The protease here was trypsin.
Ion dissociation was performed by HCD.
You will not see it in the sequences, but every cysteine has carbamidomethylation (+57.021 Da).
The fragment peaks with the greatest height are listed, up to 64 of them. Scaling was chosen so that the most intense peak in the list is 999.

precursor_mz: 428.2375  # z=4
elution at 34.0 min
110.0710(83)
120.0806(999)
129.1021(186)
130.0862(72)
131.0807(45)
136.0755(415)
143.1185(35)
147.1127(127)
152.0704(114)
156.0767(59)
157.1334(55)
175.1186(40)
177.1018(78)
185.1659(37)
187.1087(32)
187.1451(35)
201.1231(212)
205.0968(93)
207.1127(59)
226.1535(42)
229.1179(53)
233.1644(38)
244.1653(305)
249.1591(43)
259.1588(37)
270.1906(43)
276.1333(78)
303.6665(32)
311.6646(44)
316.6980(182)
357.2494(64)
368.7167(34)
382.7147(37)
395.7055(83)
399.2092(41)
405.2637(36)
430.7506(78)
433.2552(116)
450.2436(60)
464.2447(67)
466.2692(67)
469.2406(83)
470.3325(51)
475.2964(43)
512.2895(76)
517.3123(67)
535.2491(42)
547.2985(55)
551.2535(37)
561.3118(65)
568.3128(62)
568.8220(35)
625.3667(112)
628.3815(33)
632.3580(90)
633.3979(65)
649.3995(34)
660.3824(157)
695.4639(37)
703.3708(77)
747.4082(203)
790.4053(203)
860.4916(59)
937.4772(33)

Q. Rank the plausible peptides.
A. LYRQVLFSADDRVK [0.99]

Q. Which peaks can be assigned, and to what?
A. y1 at 147.1127, y4 at 517.3123, y4++ at 259.1588, y6 at 703.3708, y7 at 790.4053, y7++ at 395.7055, y8 at 937.4772, y8++ at 469.2406, b3 at 433.2552, b4 at 561.3118, b5 at 660.3824, y1-H2O at 129.1021, y1-NH3 at 130.0862, a2 at 249.1591, a3 at 405.2637, internal YRQV at 547.2985, imm F at 120.0806, imm Y at 136.0755

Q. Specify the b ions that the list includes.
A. b3, b4 and b5.

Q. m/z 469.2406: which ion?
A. m/z 469.2406: y8++, the last 8 residues (FSADDRVK), charge 2+.